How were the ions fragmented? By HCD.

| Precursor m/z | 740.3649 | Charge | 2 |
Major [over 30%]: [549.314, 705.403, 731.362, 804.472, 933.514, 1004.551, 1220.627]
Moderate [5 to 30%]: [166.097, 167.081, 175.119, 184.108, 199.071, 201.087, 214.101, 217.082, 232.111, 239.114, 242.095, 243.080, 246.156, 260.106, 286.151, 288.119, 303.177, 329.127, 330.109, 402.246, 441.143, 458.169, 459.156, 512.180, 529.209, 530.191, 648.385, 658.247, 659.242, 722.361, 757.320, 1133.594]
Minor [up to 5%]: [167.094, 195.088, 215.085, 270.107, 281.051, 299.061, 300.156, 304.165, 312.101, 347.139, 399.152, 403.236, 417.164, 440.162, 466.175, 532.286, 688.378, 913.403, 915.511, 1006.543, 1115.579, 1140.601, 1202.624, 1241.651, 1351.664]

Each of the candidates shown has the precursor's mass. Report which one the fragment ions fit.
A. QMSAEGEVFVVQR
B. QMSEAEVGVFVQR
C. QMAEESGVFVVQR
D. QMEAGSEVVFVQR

B: QMSEAEVGVFVQR. Compare the matched b and y ions: 10 for A, 14 for B, 8 for C and 8 for D.

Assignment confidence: very strong
Explained peaks: y1+ = 175.119, int(SE-H2O) = 199.071, int(EA) = 201.087, int(SE) = 217.082, a2+ = 232.111, b2-H2O+ = 242.095, b2-NH3+ = 243.080, b2+ = 260.106, int(SEA-H2O) = 270.107, y2-NH3+ = 286.151, int(SEA) = 288.119, int(AEV) = 300.156, y2+ = 303.177, int(GVF) = 304.165, b3-H2O+ = 329.127, b3-NH3+ = 330.109, b3+ = 347.139, y3+ = 402.246, int(VGVF) = 403.236, int(SEAE) = 417.164, b4-H2O+ = 458.169, b4-NH3+ = 459.156, b5-H2O+ = 529.209, b5-NH3+ = 530.191, y4-NH3+ = 532.286, y4+ = 549.314, y5+ = 648.385, b6-H2O+ = 658.247, y6-NH3+ = 688.378, y6+ = 705.403, precursor-H2O++ = 731.362, b7-H2O+ = 757.320, y7+ = 804.472, b9-H2O+ = 913.403, y8-H2O+ = 915.511, y8+ = 933.514, y9+ = 1004.551, y10-H2O+ = 1115.579, y10+ = 1133.594, y11-H2O+ = 1202.624, y11+ = 1220.627, y12+ = 1351.664